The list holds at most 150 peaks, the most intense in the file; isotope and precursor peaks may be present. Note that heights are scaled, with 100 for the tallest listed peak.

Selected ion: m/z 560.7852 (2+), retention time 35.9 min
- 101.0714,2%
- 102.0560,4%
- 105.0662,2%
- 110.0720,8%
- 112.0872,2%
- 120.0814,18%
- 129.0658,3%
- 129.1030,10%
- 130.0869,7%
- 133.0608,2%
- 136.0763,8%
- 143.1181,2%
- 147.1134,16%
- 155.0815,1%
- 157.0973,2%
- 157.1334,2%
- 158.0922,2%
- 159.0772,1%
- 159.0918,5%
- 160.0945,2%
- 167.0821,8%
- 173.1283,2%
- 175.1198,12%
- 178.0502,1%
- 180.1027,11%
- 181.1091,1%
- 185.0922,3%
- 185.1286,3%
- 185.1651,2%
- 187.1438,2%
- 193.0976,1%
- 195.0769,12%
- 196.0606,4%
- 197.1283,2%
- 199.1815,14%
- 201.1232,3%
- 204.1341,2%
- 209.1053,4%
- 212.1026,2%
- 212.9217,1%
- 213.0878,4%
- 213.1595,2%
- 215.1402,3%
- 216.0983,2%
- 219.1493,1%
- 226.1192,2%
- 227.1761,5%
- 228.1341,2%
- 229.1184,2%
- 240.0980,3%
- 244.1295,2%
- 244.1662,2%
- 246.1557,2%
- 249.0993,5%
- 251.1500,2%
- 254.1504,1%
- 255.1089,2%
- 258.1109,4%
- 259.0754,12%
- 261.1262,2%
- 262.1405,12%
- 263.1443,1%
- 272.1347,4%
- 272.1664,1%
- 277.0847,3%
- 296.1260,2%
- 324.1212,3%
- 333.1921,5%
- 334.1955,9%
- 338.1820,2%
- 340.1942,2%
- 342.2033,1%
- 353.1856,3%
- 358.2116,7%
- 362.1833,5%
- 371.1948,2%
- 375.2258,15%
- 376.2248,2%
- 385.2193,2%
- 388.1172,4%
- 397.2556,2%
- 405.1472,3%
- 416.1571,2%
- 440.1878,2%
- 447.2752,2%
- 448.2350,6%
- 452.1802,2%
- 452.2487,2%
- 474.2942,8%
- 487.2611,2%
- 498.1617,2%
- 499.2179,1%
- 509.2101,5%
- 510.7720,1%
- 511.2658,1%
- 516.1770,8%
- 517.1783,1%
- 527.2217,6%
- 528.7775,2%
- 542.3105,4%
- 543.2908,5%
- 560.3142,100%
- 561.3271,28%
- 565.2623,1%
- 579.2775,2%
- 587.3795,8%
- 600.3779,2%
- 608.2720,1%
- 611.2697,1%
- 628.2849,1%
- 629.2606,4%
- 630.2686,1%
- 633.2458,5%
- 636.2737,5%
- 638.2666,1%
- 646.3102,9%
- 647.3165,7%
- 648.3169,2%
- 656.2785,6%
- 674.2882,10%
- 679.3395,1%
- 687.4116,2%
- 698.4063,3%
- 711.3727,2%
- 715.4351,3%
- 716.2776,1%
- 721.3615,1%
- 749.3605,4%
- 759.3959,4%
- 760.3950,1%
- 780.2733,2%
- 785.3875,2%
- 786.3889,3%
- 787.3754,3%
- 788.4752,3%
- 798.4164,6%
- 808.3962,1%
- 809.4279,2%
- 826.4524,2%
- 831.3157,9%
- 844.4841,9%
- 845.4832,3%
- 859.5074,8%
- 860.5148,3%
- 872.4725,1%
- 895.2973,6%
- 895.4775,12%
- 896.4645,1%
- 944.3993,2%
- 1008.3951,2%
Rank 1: EM[+15.9949]EQLVLDK [almost certain, 99%]
Modified residues: oxidation on M2
Calculated monoisotopic mass: 1119.5482 Da
Explained intensity: 21%
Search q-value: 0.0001
Taxon: Homo sapiens
Order not fixed by the main ion series: E1-M2
Fragment ions: 147.1134 y1; 375.2258 y3; 262.1405 y2; 259.0754 b2-H2O; 129.1030 y1-H2O; 844.4841 y7; 474.2942 y4; 516.1770 b4-H2O; 587.3795 y5; 130.0869 y1-NH3; 388.1172 b3-H2O; 213.0878 b2-CH4SO; 629.2606 b5-H2O; 102.0560 a1; 353.1856 internal EQL-H2O; 715.4351 y6; 405.1472 internal M[+15.9949]EQ; 845.4832 y7 M+1; 277.0847 b2; 698.4063 y6-NH3; 487.2611 y8-H2O++; 101.0714 imm. Q; 244.1295 y2-H2O; 371.1948 internal EQL; 517.1783 b4-H2O M+1; 263.1443 y2 M+1; 630.2686 b5-H2O M+1
Further peaks fit a co-eluting peptide: HASSGSFLPSANEHLK (3+), giving 209.1053 b2; 397.2556 y3; 440.1878 b5; 527.2217 b6; 674.2882 b7; 787.3754 b8; 798.4164 y7

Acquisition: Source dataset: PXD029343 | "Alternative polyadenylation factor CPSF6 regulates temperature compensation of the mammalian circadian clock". organism=Homo sapiens. Experimental condition: strain: U-2 OS; material: cells. Proteolysis: trypsin. The instrument was Q Exactive HF, and the fragmentation method was HCD.